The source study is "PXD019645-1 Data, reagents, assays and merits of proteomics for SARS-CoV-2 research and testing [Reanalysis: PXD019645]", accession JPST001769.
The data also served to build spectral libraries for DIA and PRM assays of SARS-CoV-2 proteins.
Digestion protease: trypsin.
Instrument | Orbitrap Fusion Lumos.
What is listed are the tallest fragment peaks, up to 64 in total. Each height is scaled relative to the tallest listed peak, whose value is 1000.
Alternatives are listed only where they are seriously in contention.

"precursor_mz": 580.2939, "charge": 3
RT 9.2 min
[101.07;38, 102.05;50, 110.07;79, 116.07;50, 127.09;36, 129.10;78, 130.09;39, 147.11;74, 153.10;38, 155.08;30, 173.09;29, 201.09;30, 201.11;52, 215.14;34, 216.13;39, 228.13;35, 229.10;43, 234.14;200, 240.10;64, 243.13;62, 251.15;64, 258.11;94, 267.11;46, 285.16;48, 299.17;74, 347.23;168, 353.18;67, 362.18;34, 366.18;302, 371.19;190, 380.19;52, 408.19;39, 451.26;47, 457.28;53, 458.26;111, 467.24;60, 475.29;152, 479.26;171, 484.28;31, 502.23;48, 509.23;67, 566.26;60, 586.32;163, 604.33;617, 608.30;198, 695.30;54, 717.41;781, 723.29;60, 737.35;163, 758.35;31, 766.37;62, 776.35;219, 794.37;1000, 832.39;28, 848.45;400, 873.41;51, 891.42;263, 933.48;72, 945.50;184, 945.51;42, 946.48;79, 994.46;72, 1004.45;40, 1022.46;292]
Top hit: VEHLEEGPMIEQLSK - secure
Mods: none
Molecular formula: C75H123N19O26S
Precursor error: -0.5 ppm
Residues the ladder does not order: V1-H3
Labelled peaks: {"Imm-Q": 101.07, "Imm-E": 102.05, "Imm-H": 110.07, "GP-CO internal": 127.09, "y1-H2O": 129.10, "y1-NH3": 130.09, "y1": 147.11, "GP internal": 155.08, "PM-CO internal": 201.11, "LE-CO internal": 215.14, "y2-H2O": 216.13, "PM internal": 229.10, "y2": 234.14, "EQ-H2O internal": 240.10, "LE internal": 243.13, "HL internal": 251.15, "EQ internal": 258.11, "EH internal": 267.11, "y3": 347.23, "IEQ-H2O internal": 353.18, "EHL-H2O internal": 362.18, "b3": 366.18, "IEQ internal": 371.19, "EHL internal": 380.19, "a4": 451.26, "y4-H2O": 457.28, "y4-NH3": 458.26, "y4": 475.29, "b4": 479.26, "IEQL internal": 484.28, "MIEQ internal": 502.23, "EHLE internal": 509.23, "y5-H2O": 586.32, "y5": 604.33, "b5": 608.30, "y6": 717.41, "b6": 737.35, "a7": 766.37, "b7-H2O": 776.35, "b7": 794.37, "y7": 848.45, "b8-H2O": 873.41, "b8": 891.42, "y8": 945.50, "a9": 994.46, "b9-H2O": 1004.45, "b9": 1022.46}